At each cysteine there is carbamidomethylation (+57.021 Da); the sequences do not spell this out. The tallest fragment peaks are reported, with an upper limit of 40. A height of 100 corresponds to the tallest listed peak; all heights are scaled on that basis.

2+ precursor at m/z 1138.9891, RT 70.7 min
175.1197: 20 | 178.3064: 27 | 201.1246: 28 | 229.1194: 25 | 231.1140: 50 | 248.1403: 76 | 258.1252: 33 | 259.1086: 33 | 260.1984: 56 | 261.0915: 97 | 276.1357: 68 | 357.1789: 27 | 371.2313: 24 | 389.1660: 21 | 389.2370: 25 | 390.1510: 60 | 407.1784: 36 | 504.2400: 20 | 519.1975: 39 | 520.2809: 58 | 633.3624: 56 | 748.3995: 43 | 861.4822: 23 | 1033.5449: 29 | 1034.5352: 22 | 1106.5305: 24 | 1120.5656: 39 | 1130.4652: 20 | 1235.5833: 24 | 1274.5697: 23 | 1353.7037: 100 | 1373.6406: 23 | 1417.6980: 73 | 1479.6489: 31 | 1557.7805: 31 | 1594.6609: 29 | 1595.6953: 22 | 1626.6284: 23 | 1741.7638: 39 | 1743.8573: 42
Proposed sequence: QFMEFDEDN[Deamidated]SGDIDIMELK
Certainty: 99%
Modifications: deamidation on N9; Calculated mass: 2275.9501 Da; Mass error: +6.0 ppm; Measured neutral mass: 2275.964 Da
Fragment matches:
mz,ion
261.0915,internal ME
248.1403,a2
276.1357,b2
390.1510,b3-NH3
520.2809,y4
633.3624,y5
260.1984,y2
748.3995,y6
519.1975,b4-NH3
1120.5656,y10
1741.7638,y15
407.1784,b3
258.1252,b2-H2O
259.1086,b2-NH3
1479.6489,y13
1594.6609,y14
1033.5449,y9
201.1246,internal DI-CO
389.2370,y3
229.1194,internal DI
1235.5833,y11
371.2313,y3-H2O
1626.6284,b14-H2O
861.4822,y7
389.1660,b3-H2O
1130.4652,precursor-NH3 2+

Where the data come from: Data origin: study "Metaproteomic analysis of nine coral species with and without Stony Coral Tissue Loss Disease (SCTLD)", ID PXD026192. Conditions of this sample: organism: Diploria labyrinthiformis; material: coral nubbin (tissue with skeleton). Peptides were generated by digestion with trypsin. What were the spectra measured on? Orbitrap Fusion Lumos.